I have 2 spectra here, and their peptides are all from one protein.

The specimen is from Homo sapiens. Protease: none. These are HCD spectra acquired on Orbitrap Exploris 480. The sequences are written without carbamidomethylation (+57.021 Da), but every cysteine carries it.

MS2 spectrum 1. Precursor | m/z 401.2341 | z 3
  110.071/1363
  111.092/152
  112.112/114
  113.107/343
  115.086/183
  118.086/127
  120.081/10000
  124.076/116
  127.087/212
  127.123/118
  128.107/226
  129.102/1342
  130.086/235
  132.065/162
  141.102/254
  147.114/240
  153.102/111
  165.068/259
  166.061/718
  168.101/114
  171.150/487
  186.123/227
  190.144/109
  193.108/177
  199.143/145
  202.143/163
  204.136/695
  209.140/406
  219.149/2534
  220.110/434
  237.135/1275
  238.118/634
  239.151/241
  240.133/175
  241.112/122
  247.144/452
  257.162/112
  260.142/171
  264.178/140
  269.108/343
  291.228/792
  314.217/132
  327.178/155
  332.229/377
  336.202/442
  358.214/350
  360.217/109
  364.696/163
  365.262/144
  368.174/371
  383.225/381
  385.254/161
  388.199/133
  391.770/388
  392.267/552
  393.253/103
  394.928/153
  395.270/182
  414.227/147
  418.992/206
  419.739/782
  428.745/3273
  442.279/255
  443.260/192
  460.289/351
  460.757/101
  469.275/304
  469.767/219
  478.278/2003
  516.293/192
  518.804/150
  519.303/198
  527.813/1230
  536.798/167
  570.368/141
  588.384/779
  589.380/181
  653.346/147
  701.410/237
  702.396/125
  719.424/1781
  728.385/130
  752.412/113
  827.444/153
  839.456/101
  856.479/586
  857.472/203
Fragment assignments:
147.114 → y1 +K
204.136 → y2 +G
332.229 → y3 +K
460.289 → y4 +Q
588.384 → y5 +K
719.424 → y6 +M
360.217 → y6++
856.479 → y7 +H
428.745 → y7++
478.278 → y8++ +V
527.813 → y9++ +V
247.144 → b2 +FV
129.102 → y1-H2O
130.086 → y1-NH3
186.123 → y2-H2O
314.217 → y3-H2O
442.279 → y4-H2O
443.260 → y4-NH3
702.396 → y6-NH3
839.456 → y7-NH3
469.767 → y8-NH3++
519.303 → y9-NH3++
219.149 → a2
171.150 → internal VV-CO
199.143 → internal VV
209.140 → internal VH-CO
237.135 → internal VH
241.112 → internal HM-CO
257.162 → internal KQ
260.142 → internal MK
269.108 → internal HM
336.202 → internal VVH
368.174 → internal VHM
385.254 → internal KQK
388.199 → internal MKQ
516.293 → internal MKQK
110.071 → Imm-H
120.081 → Imm-F
Putative peptide: FVVHMKQKGK
Reliability: 99%

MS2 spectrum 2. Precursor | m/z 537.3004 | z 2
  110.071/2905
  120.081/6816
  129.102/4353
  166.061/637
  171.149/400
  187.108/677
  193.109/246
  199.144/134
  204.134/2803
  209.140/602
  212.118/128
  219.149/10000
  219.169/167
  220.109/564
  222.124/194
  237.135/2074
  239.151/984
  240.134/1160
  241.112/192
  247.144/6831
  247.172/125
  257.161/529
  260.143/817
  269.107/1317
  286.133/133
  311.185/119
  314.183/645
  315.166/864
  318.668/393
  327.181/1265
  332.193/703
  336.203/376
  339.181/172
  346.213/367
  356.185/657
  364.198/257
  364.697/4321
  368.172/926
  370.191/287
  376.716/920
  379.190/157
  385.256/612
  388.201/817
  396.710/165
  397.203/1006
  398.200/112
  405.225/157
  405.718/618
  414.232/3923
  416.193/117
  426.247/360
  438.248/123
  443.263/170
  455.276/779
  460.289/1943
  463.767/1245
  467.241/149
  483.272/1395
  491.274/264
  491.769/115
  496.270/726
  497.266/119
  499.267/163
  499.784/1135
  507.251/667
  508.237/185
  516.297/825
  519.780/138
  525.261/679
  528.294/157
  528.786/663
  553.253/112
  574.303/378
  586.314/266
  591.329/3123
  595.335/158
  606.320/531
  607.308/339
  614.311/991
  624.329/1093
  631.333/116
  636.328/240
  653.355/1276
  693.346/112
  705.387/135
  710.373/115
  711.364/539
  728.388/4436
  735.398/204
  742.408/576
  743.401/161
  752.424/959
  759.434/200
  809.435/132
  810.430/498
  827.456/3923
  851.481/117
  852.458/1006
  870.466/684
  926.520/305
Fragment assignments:
204.134 → y2 +KG
332.193 → y3 +Q
460.289 → y4 +K
591.329 → y5 +M
728.388 → y6 +H
364.697 → y6++
827.456 → y7 +V
414.232 → y7++
926.520 → y8 +V
463.767 → y8++
247.144 → b2 +FV
346.213 → b3 +V
483.272 → b4 +H
614.311 → b5 +M
742.408 → b6 +K
870.466 → b7 +Q
499.784 → b8++ +K
187.108 → y2-NH3
314.183 → y3-H2O
315.166 → y3-NH3
443.263 → y4-NH3
574.303 → y5-NH3
711.364 → y6-NH3
356.185 → y6-NH3++
810.430 → y7-NH3
405.718 → y7-NH3++
852.458 → b7-H2O
491.274 → b8-NH3++
219.149 → a2
455.276 → a4
586.314 → a5
528.294 → prec-H2O++
528.786 → prec-NH3++
171.149 → internal VV-CO
199.144 → internal VV
209.140 → internal VH-CO
237.135 → internal VH
241.112 → internal HM-CO
257.161 → internal KQ
260.143 → internal MK
269.107 → internal HM
336.203 → internal VVH
368.172 → internal VHM
385.256 → internal KQK
388.201 → internal MKQ
397.203 → internal HMK
467.241 → internal VVHM
496.270 → internal VHMK
516.297 → internal MKQK
525.261 → internal HMKQ
110.071 → Imm-H
120.081 → Imm-F
Putative peptide: FVVHMKQKG
Reliability: 99%

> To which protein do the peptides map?
Protein S100-A10 (S100A10, P60903).

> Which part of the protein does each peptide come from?
FVVHMKQKG (87-95), FVVHMKQKGK (87-96).

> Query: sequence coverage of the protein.
The peptides include 10 of the 97 residues of the protein (10%).